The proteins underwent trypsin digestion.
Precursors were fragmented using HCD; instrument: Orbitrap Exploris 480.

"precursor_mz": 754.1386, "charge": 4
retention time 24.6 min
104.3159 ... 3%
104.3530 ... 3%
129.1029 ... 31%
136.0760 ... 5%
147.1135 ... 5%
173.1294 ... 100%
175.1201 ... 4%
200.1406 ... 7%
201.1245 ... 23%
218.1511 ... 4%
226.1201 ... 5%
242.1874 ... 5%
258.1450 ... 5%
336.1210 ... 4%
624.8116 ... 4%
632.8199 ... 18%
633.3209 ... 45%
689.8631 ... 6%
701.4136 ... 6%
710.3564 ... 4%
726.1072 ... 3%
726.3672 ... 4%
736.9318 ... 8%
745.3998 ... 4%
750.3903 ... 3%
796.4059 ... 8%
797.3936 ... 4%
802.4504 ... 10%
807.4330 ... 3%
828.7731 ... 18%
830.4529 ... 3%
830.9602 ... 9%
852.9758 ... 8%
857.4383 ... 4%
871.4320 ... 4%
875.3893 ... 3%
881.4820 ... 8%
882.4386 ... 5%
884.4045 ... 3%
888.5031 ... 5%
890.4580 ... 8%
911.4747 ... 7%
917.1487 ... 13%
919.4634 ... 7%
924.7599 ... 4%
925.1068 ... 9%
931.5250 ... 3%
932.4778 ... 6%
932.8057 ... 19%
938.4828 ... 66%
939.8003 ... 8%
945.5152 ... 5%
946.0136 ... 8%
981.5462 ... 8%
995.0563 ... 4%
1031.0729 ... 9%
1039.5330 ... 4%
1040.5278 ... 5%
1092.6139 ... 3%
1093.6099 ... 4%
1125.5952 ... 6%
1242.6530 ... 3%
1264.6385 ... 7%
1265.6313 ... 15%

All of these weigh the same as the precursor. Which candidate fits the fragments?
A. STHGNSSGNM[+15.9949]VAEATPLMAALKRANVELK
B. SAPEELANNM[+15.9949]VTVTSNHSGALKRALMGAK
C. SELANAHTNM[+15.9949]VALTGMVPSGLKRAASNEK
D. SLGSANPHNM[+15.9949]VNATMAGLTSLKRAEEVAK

D
Matched b and y ions: 1 for A, 4 for B, 1 for C and 19 for D.

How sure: 99%
Fragment assignments: y1 = 147.1135, y2 = 218.1511, y7 = 802.4504, y13 2+ = 701.4136, y14 2+ = 736.9318, y16 2+ = 852.9758, y17 2+ = 888.5031, y18 2+ = 945.5152, y19 2+ = 995.0563, y21 2+ = 1125.5952, y22 3+ = 796.4059, y23 2+ = 1242.6530, y23 3+ = 828.7731, y25 3+ = 890.4580, y26 3+ = 919.4634, y27 3+ = 938.4828, b2 = 201.1245, b3 = 258.1450, b27 3+ = 932.8057, y1-H2O = 129.1029, y2-H2O = 200.1406, a2 = 173.1294, int(LK) = 242.1874, y18 2+ isotope = 946.0136